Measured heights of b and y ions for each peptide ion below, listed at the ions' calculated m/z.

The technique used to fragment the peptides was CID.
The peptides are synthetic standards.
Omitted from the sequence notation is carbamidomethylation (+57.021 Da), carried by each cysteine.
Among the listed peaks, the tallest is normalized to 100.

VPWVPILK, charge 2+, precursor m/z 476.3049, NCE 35
197.128 / 3 "b2"
378.244 / 5 "y6 2+"
383.208 / 3 "b3"
426.771 / 100 "y7 2+"
470.334 / 6 "y4"
569.402 / 4 "y5"
755.481 / 16 "y6"
805.497 / 1 "b7"
852.534 / 3 "y7"

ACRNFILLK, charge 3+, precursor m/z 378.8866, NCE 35
130.602 / 16 "y2 2+"
147.113 / 31 "y1"
187.144 / 9 "y3 2+"
232.075 / 3 "b2"
243.686 / 9 "y4 2+"
251.613 / 8 "b4 2+"
260.197 / 19 "y2"
317.220 / 12 "y5 2+"
325.147 / 39 "b5 2+"
373.281 / 100 "y3"
374.242 / 3 "y6 2+"
388.176 / 4 "b3"
438.231 / 8 "b7 2+"
452.292 / 23 "y7 2+"
486.365 / 57 "y4"
494.773 / 7 "b8 2+"
502.219 / 46 "b4"
532.308 / 32 "y8 2+"
633.433 / 7 "y5"
649.287 / 16 "b5"
762.372 / 3 "b6"
875.456 / 1 "b7"

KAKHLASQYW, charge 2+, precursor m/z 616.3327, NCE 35
200.139 / 2 "b2"
205.097 / 5 "y1"
328.234 / 9 "b3"
368.160 / 22 "y2"
368.727 / 3 "b7 2+"
432.756 / 5 "b8 2+"
452.719 / 1 "y7 2+"
465.293 / 4 "b4"
496.219 / 8 "y3"
514.288 / 100 "b9 2+"
552.285 / 3 "y9 2+"
578.377 / 14 "b5"
583.251 / 4 "y4"
649.414 / 16 "b6"
654.288 / 4 "y5"
736.446 / 6 "b7"
767.372 / 8 "y6"
864.505 / 21 "b8"
904.431 / 14 "y7"
1027.568 / 10 "b9"
1032.526 / 3 "y8"
1103.563 / 5 "y9"

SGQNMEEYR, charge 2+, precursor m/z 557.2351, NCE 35
175.119 / 9 "y1"
273.119 / 9 "b3"
338.182 / 50 "y2"
364.158 / 1 "y5 2+"
387.162 / 14 "b4"
467.225 / 42 "y3"
485.208 / 37 "y7 2+"
513.719 / 16 "y8 2+"
518.203 / 33 "b5"
596.267 / 100 "y4"
647.245 / 12 "b6"
727.308 / 42 "y5"
776.288 / 15 "b7"
841.351 / 69 "y6"
939.351 / 9 "b8"
969.409 / 3 "y7"

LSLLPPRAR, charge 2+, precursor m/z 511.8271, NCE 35
175.119 / 8 "y1"
201.123 / 8 "b2"
246.156 / 4 "y2"
250.159 / 2 "y4 2+"
298.685 / 51 "y5 2+"
314.207 / 18 "b3"
355.227 / 13 "y6 2+"
389.253 / 3 "b7 2+"
402.257 / 4 "y3"
411.769 / 22 "y7 2+"
424.771 / 4 "b8 2+"
427.292 / 8 "b4"
455.285 / 22 "y8 2+"
499.310 / 11 "y4"
524.344 / 2 "b5"
596.363 / 100 "y5"
621.397 / 1 "b6"
709.447 / 9 "y6"
777.498 / 4 "b7"
822.531 / 10 "y7"
848.535 / 10 "b8"
909.563 / 4 "y8"

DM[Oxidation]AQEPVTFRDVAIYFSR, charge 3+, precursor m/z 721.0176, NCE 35
263.070 / 8 "b2"
334.107 / 5 "b3"
409.219 / 1 "y3"
462.165 / 5 "b4"
563.804 / 2 "y9 2+"
572.283 / 6 "y4"
591.208 / 12 "b5"
637.338 / 7 "y10 2+"
653.790 / 3 "b11 2+"
685.367 / 6 "y5"
688.261 / 14 "b6"
703.324 / 12 "b12 2+"
738.843 / 2 "b13 2+"
756.404 / 10 "y6"
785.922 / 75 "y13 2+"
787.329 / 18 "b7"
795.385 / 5 "b14 2+"
850.444 / 53 "y14 2+"
855.472 / 2 "y7"
876.917 / 2 "b15 2+"
888.377 / 2 "b8"
914.473 / 42 "y15 2+"
950.451 / 100 "b16 2+"

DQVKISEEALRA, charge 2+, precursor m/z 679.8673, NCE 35
244.093 / 19 "b2"
246.156 / 2 "y2"
343.161 / 14 "b3"
344.685 / 2 "y6 2+"
359.240 / 3 "y3"
430.277 / 11 "y4"
471.256 / 5 "b4"
500.751 / 2 "b9 2+"
508.790 / 24 "y9 2+"
557.293 / 2 "b10 2+"
558.325 / 19 "y10 2+"
559.320 / 19 "y5"
584.340 / 24 "b5"
622.354 / 21 "y11 2+"
635.344 / 18 "b11 2+"
671.372 / 9 "b6"
688.362 / 10 "y6"
775.394 / 100 "y7"
800.415 / 6 "b7"
888.479 / 84 "y8"
929.457 / 3 "b8"
1000.495 / 2 "b9"
1016.573 / 36 "y9"
1113.579 / 2 "b10"
1115.642 / 9 "y10"

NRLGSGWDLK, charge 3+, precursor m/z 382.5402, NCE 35
130.602 / 11 "y2 2+"
147.113 / 11 "y1"
260.197 / 100 "y2"
264.648 / 15 "b5 2+"
271.151 / 30 "b2"
281.155 / 19 "y4 2+"
293.159 / 15 "b6 2+"
309.666 / 33 "y5 2+"
353.182 / 26 "y6 2+"
375.224 / 26 "y3"
384.235 / 4 "b3"
438.235 / 19 "y8 2+"
441.257 / 19 "b4"
443.712 / 22 "b8 2+"
500.254 / 33 "b9 2+"
516.285 / 15 "y9 2+"
528.289 / 15 "b5"
561.303 / 30 "y4"
585.310 / 7 "b6"
618.325 / 22 "y5"

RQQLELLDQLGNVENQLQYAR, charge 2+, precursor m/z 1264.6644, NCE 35
655.352 / 6 "b5"
768.436 / 2 "b6"
778.421 / 1 "y6"
875.958 / 2 "b15 2+"
881.520 / 5 "b7"
892.464 / 16 "y7"
996.547 / 100 "b8"
1021.506 / 2 "y8"
1120.575 / 3 "y9"
1124.606 / 4 "b9"
1234.617 / 2 "y10"
1237.690 / 5 "b10"
1291.639 / 5 "y11"
1294.711 / 2 "b11"
1404.723 / 4 "y12"
1408.754 / 3 "b12"
1507.823 / 3 "b13"
1532.782 / 88 "y13"
1636.865 / 13 "b14"
1647.808 / 6 "y14"
1750.908 / 1 "b15"
1760.893 / 2 "y15"
1873.977 / 9 "y16"
1878.967 / 2 "b16"
1992.051 / 2 "b17"

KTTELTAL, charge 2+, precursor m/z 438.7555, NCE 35
132.102 / 14 "y1"
203.139 / 24 "y2"
230.150 / 3 "b2"
304.187 / 21 "y3"
331.198 / 5 "b3"
337.690 / 2 "b6 2+"
373.208 / 12 "b7 2+"
417.271 / 19 "y4"
460.240 / 14 "b4"
546.313 / 6 "y5"
573.324 / 34 "b5"
647.361 / 3 "y6"
674.372 / 45 "b6"
745.409 / 100 "b7"

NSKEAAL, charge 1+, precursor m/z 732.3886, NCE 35
330.177 / 5 "b3"
403.219 / 2 "y4"
459.220 / 28 "b4"
530.257 / 42 "b5"
531.314 / 21 "y5"
601.294 / 100 "b6"
618.346 / 5 "y6"

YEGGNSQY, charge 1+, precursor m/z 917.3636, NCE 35
293.113 / 11 "b2"
310.140 / 8 "y2"
350.135 / 3 "b3"
397.172 / 7 "y3"
407.156 / 3 "b4"
511.215 / 7 "y4"
521.199 / 35 "b5"
568.236 / 5 "y5"
608.231 / 43 "b6"
625.258 / 95 "y6"
736.290 / 100 "b7"
754.300 / 9 "y7"

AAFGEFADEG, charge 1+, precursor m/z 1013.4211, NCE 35
476.214 / 5 "b5"
538.214 / 7 "y5"
623.282 / 17 "b6"
667.257 / 8 "y6"
694.320 / 27 "b7"
724.278 / 7 "y7"
809.346 / 44 "b8"
871.347 / 26 "y8"
938.389 / 100 "b9"

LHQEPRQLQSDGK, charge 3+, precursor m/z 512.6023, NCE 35
190.108 / 2 "b3 2+"
204.134 / 28 "y2"
251.150 / 55 "b2"
319.161 / 1 "y3"
379.209 / 10 "b3"
381.206 / 3 "b6 2+"
406.193 / 2 "y4"
445.236 / 1 "b7 2+"
508.251 / 2 "b4"
514.778 / 1 "y9 2+"
534.252 / 1 "y5"
565.807 / 4 "b9 2+"
579.299 / 15 "y10 2+"
609.323 / 2 "b10 2+"
643.328 / 100 "y11 2+"
647.336 / 2 "y6"
666.836 / 92 "b11 2+"
695.347 / 3 "b12 2+"
711.858 / 8 "y12 2+"
775.394 / 1 "y7"
1002.548 / 1 "b8"